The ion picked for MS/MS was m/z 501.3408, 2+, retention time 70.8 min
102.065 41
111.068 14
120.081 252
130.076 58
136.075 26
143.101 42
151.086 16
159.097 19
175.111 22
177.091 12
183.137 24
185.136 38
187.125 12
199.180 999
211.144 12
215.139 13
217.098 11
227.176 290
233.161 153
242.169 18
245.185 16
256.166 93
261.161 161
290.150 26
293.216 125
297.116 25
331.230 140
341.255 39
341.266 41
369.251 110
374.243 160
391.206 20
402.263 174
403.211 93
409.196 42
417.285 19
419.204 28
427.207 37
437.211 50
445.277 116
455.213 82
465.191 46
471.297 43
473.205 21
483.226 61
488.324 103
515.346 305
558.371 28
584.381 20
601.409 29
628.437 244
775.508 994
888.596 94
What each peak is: a2 199.180; y7 775.508; y5 515.346; b2 227.176; imm F 120.081; y6 628.437; y4 402.263; int(IF) 261.161; b3 374.243; y3 331.230; int(FLLA) 445.277; int(LLAA) 369.251; y8 888.596; int(LAA) 256.166
Best match: LIFLLAAIK, firm
Elemental formula: C51H88N10O10
Monoisotopic mass: 1000.6685 Da
Mass error: -1.4 ppm
Bond coverage: 6 of 8
Neutral mass: 1000.667 Da
Order not shown by the fragments: A7-K9

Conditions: The protease used was trypsin.